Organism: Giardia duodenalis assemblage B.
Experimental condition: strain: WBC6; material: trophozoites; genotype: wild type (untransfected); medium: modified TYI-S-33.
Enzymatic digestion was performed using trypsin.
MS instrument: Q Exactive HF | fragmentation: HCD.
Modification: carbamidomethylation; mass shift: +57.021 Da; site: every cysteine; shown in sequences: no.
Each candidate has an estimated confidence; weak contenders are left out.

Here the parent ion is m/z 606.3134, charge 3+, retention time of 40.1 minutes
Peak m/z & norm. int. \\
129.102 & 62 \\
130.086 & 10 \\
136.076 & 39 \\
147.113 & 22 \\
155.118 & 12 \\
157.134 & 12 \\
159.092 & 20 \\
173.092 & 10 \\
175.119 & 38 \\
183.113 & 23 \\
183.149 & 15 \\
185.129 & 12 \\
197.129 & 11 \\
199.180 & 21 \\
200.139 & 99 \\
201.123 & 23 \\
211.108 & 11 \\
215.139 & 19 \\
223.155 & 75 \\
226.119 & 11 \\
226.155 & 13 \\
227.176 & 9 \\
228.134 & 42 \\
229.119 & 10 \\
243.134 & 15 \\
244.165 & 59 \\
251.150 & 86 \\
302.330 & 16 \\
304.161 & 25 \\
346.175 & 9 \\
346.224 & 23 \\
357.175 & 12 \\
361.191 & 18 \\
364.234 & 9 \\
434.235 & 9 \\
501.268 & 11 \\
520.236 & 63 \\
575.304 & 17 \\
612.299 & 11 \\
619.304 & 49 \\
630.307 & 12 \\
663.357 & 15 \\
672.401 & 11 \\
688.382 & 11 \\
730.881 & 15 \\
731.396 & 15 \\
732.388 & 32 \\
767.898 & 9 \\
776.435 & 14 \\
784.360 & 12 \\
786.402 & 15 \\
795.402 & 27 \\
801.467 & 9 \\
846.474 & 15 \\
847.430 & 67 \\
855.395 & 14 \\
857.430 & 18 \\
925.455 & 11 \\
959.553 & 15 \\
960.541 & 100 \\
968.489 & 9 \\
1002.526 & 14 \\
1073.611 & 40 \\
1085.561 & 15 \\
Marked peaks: 175.119 is y1 +R, 304.161 is y2 +E, 520.236 is y4 +SE, 619.304 is y5 +V, 732.388 is y6 +I, 730.881 is y13^2+, 795.402 is y14^2+ +E, 228.134 is b2 +NL, 357.175 is b3 +E, 857.430 is b8, 786.402 is y14-H2O^2+, 211.108 is b2-NH3, 200.139 is a2
Peptide call: NLESGDKIIDIVSEER
Conf.: almost certain
Modified residues: none | Theoretical neutral mass: 1815.9214 Da | Precursor mass error: -1.7 ppm | Stretches of unproven order: N1-L2, S4-I8, I9-D10, S13-E14